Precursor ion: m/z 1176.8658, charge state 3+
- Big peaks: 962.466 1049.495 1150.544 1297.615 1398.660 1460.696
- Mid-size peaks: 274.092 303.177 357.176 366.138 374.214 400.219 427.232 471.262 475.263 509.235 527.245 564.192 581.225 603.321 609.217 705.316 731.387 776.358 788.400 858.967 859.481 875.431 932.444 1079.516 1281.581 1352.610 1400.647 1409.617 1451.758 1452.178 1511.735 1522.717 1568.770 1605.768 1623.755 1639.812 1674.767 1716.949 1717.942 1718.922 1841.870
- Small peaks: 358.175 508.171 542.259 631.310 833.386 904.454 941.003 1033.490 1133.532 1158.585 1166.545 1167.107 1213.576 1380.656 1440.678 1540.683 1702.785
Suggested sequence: ADIGC[Trioxidation]TPGSGKDYAGVFSDAGLTFTSSSGQQTAQR (very likely, 90%)
Formula: C146H226N42O58S
Precursor error: +0.3 ppm
Share of listed intensity explained: 60%
Bonds covered: 19 of 34
From protein: Complement C3 (C3, P01024)
Assignments: 303.177 (y2), 357.176 (b4), 358.175 (internal-QQT), 374.214 (y3), 427.232 (internal-PGSGK), 475.263 (y4), 508.171 (b5), 542.259 (internal-PGSGKD), 581.225 (a6), 603.321 (y5), 609.217 (b6), 731.387 (y6), 788.400 (y7), 875.431 (y8), 962.466 (y9), 1049.495 (y10), 1133.532 (y11-NH3), 1150.544 (y11), 1297.615 (y12), 1380.656 (y13-H2O), 1398.660 (y13), 1452.178 (y29-NH3 2+), 1460.696 (y29 2+), 1511.735 (y14), 1568.770 (y15), 1639.812 (y16), 1841.870 (y18)

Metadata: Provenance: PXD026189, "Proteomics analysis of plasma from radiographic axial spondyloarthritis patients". Source species: Homo sapiens. Sample conditions: material: depleted plasma; time: baseline; treatment: none (pre-treatment); clinical group: axial spondyloarthritis, non-responder. The proteins were cleaved with trypsin. Instrument used: Q Exactive HF.